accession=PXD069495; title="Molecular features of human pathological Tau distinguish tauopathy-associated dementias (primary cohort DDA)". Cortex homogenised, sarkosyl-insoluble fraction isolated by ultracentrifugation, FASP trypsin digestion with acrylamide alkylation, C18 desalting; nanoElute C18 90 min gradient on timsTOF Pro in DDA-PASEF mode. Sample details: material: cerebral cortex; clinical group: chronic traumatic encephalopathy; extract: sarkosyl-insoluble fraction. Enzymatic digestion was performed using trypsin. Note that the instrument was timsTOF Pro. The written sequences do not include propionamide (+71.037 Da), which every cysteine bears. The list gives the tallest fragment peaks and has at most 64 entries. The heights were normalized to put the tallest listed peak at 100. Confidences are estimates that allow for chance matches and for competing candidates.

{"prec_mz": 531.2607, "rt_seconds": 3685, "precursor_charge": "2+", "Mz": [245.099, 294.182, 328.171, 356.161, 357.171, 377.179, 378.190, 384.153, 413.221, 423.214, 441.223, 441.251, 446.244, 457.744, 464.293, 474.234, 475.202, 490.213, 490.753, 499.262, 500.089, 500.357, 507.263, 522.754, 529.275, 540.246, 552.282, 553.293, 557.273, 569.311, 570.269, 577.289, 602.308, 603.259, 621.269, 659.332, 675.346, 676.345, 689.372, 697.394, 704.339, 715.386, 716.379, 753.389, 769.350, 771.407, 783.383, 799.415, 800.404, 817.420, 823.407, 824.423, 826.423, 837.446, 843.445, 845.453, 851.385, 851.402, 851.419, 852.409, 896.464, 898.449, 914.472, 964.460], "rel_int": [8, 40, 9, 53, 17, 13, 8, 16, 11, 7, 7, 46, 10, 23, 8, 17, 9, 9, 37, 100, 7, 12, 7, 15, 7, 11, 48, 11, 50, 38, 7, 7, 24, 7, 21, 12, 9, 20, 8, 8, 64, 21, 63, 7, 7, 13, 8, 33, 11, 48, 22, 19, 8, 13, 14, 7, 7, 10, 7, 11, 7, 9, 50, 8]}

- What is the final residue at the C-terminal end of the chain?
  Lysine, written K.

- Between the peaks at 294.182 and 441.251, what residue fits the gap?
  A difference of 147.069 is observed; it matches phenylalanine (F), residue mass 147.068.

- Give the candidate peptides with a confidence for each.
  M(+15.99)PTFQFFK, probability 99%

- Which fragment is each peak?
  245.099 is b2; 294.182 is y2; 441.251 is y3; 457.744 is y7++; 474.234 is int PTFQ; 475.202 is b4-H2O; 499.262 is precursor-CH4SO++; 522.754 is precursor-NH3++; 552.282 is y4-NH3; 557.273 is b5-CH4SO; 569.311 is y4; 570.269 is int FQFF; 603.259 is b5-H2O; 621.269 is b5; 704.339 is b6-CH4SO; 716.379 is y5; 799.415 is y6-H2O; 800.404 is y6-NH3; 817.420 is y6; 896.464 is y7-H2O; 914.472 is y7